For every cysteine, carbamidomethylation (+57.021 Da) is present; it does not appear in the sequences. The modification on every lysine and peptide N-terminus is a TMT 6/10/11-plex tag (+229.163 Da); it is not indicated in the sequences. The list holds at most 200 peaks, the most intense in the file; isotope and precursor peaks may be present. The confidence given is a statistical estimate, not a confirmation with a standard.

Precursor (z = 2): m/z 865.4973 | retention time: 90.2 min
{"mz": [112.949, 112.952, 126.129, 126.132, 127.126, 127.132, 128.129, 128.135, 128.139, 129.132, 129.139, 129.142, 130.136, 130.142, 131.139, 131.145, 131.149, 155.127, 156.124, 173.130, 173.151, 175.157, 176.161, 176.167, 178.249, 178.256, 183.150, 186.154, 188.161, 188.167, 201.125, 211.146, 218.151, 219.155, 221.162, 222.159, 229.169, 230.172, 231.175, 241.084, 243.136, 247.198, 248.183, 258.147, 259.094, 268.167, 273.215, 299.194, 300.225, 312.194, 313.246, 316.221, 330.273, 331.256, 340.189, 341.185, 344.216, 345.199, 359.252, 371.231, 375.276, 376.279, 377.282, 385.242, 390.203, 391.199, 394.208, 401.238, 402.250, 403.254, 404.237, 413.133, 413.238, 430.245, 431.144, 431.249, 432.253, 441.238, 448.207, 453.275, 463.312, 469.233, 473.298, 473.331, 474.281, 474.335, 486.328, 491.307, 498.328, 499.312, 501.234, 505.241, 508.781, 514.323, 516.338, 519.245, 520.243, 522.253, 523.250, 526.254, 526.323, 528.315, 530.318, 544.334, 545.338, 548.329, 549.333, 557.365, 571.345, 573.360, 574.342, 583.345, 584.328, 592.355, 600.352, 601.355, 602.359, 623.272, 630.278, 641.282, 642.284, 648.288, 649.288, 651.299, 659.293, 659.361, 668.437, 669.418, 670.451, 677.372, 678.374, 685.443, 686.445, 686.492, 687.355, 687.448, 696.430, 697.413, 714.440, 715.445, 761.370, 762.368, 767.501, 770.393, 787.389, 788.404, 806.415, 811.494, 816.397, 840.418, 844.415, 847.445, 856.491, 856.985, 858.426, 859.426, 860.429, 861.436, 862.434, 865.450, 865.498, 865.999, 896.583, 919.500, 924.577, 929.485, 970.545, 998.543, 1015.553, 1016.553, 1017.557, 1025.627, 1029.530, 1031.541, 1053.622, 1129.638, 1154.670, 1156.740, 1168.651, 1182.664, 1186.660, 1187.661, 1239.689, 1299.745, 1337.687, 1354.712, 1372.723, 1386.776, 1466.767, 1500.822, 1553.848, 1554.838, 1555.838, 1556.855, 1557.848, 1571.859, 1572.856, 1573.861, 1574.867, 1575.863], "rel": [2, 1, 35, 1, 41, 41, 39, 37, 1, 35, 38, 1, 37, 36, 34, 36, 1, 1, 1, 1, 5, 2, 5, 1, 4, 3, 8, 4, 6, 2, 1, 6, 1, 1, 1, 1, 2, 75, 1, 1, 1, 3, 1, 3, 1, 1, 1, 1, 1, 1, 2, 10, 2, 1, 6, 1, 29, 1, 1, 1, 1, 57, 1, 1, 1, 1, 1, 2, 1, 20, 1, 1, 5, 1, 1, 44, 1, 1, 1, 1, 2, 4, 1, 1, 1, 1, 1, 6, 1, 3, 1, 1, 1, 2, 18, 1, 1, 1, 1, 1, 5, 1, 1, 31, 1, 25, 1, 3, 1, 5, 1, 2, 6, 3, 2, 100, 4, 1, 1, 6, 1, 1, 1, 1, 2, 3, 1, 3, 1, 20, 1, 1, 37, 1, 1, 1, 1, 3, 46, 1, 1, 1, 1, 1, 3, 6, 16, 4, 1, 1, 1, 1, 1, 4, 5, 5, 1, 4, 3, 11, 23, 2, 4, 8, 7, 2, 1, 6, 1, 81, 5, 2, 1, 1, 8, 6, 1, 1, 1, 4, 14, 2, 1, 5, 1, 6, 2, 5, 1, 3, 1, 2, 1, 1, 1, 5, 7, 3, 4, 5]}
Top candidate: NSLGLPLEEGDK
Probability: 99%
Competing matches: -
Chemical formula: C70[13C]8H130N16[15N]2O25
Calculated monoisotopic mass: 1728.9664 Da
Precursor error: +7.9 ppm
Backbone bonds with an ion: 11 of 11
From protein: Penicillin-binding protein 1A (Dhaf_0235, B8G0N4)
Species: Desulfitobacterium hafniense
Stretches of unproven order: none
Explained peaks:
| m/z | ion |
|---|---|
| 601.355 | b4 |
| 1016.553 | y7 |
| 230.172 | whole tag |
| 376.279 | y1 |
| 714.440 | b5 |
| 431.249 | b2 |
| 127.132 | reporter ion |
| 127.126 | reporter ion |
| 128.129 | reporter ion |
| 129.139 | reporter ion |
| 686.445 | a5 |
| 128.135 | reporter ion |
| 130.136 | reporter ion |
| 131.145 | reporter ion |
| 130.142 | reporter ion |
| 126.129 | reporter ion |
| 129.132 | reporter ion |
| 131.139 | reporter ion |
| 544.334 | b3 |
| 344.216 | b1 |
| 548.329 | y3 |
| 865.498 | parent++ |
| 403.254 | a2 |
| 677.372 | y4 |
| 516.338 | a3 |
| 806.415 | y5 |
| 1186.660 | y9 |
| 316.221 | a1 |
| 919.500 | y6 |
| 183.150 | LP-CO internal |
| 1053.622 | b8 |
| 924.577 | b7 |
| 340.189 | PLE internal |
| 998.543 | y7-H2O |
| 1129.638 | y8 |
| 1354.712 | b11 |
| 211.146 | LP internal |
| 641.282 | PLEEGD internal |
| 491.307 | y2 |
| 584.328 | b4-NH3 |
| 788.404 | y5-H2O |
| 526.323 | b3-H2O |
| 573.360 | a4 |
| 1386.776 | y11 |
| 413.238 | b2-H2O |
| 1017.557 | y7 iso1 |
| 1299.745 | y10 |
| 469.233 | PLEE internal |
| 602.359 | b4 iso1 |
| 856.985 | parent-NH3++ |
| 896.583 | a7 |
| 811.494 | b6 |
| 1182.664 | b9 |
| 659.361 | y4-H2O |
| 697.413 | b5-NH3 |
| 258.147 | SLG internal |
| 583.345 | b4-H2O |
| 865.999 | parent++ iso1 |
| 1025.627 | a8 |
| 1187.661 | y9 iso1 |
| 259.094 | EE internal |
| 696.430 | b5-H2O |
| 268.167 | GLP internal |
| 243.136 | LE internal |
| 474.281 | y2-NH3 |
| 377.282 | y1 iso1 |
| 856.491 | parent-H2O++ |
| 678.374 | y4 iso1 |
| 715.445 | b5 iso1 |
| 1168.651 | y9-H2O |
| 1337.687 | b11-NH3 |
| 1154.670 | a9 |
| 687.448 | a5 iso1 |
| 432.253 | b2 iso1 |
| 526.254 | PLEEG internal |
| 545.338 | b3 iso1 |
| 173.130 | SL-CO internal |
| 530.318 | y3-H2O |
| 129.142 | reporter ion |
| 241.084 | EE-H2O internal |
| 549.333 | y3 iso1 |
| 231.175 | whole tag iso1 |
| 131.149 | reporter ion |
| 431.144 | EEGD internal |
| 453.275 | LPLE internal |
| 1239.689 | b10 |
| 371.231 | SLGL internal |
| 508.781 | y7++ |
| 473.298 | y2-H2O |
| 359.252 | y1-NH3 |
| 201.125 | SL internal |
| 128.139 | reporter ion |
| 126.132 | reporter ion |
| 642.284 | PLEEGD internal iso1 |

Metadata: Derived from Desulfitobacterium hafniense DCB-2. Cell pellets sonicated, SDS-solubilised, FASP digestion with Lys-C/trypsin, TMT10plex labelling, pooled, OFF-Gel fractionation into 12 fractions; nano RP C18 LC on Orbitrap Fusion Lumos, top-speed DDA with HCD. Experimental condition: strain: DCB-2; material: cells; extract: OFF-Gel peptide fraction; fraction: 01. The digest was prepared with trypsin. The measurements used Orbitrap Fusion Lumos as the mass spectrometer and HCD for fragmentation.